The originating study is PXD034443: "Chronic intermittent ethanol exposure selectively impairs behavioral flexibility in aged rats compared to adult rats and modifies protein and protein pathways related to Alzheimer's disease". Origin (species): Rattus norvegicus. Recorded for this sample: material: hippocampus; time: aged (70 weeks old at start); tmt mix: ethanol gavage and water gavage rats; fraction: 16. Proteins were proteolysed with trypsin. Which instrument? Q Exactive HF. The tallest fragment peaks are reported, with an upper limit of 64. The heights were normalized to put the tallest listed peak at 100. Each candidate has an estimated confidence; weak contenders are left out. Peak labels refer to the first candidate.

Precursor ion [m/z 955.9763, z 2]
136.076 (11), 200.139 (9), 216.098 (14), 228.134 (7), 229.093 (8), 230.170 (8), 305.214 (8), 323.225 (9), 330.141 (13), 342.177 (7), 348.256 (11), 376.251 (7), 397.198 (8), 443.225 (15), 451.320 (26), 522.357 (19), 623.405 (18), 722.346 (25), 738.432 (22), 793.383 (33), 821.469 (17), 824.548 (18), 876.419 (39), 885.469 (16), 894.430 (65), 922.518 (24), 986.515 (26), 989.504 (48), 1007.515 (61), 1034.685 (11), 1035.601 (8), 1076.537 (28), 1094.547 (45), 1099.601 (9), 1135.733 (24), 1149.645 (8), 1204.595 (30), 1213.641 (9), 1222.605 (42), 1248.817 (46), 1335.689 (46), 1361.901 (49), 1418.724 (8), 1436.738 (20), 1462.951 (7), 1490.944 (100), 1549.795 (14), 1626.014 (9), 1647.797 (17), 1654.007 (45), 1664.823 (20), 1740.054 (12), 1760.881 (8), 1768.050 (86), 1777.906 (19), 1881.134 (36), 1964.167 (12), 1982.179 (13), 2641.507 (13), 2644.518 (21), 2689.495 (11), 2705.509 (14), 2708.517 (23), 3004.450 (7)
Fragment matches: 376.251 (b(1) +[+304.2071]-A) | 722.346 (b(4) +C[+57.0215]AD) | 793.383 (b(5) +A) | 894.430 (b(6) +T) | 1007.515 (b(7) +L) | 1094.547 (b(8) +S) | 1222.605 (b(9) +Q) | 1335.689 (b(10) +I) | 1436.738 (b(11) +T) | 1664.823 (b(13) +NN) | 1777.906 (b(14) +I) | 876.419 (b(6)-H2O) | 989.504 (b(7)-H2O) | 1076.537 (b(8)-H2O) | 1204.595 (b(9)-H2O) | 1418.724 (b(11)-H2O) | 1647.797 (b(13)-NH3) | 1760.881 (b(14)-NH3) | 348.256 (a(1)) | 330.141 (int(TNN)) | 342.177 (int(NNI)) | 443.225 (int(ITNN)) | 305.214 (tag ion)
Peptide: [+304.2071]-AC[+57.0215]ADATLSQITNNID, 99%
Modifications: a TMTpro tag on the N-terminus and carbamidomethylation on C2 | Chemical formula: C72[13C]7H132N20[15N]2O30S | Calculated mass: 1909.9376 Da | Matched intensity: 42% | Bonds covered: 11 of 14 | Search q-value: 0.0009 | Measured neutral mass: 1909.938 Da | Residues whose order the peaks leave open: C2-D4